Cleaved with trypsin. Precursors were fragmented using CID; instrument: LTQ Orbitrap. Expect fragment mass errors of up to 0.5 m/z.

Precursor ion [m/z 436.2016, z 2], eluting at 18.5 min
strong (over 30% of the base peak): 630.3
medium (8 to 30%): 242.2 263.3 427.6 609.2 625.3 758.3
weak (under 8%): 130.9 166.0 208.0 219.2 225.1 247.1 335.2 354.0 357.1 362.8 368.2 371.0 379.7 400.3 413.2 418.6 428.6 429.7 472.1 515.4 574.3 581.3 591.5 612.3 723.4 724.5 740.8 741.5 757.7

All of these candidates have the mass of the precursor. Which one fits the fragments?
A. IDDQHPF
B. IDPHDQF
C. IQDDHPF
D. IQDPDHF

Answer: C
Matched b and y ions per candidate: 8 for A, 4 for B, 12 for C and 9 for D.

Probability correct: 99%
Peak identities: 225.1 is b2-NH3 | 242.2 is b2 | 263.3 is y2 | 357.1 is b3 | 379.7 is y6^2 | 400.3 is y3 | 515.4 is y4 | 609.2 is b5 | 612.3 is y5-H2O | 630.3 is y5 | 758.3 is y6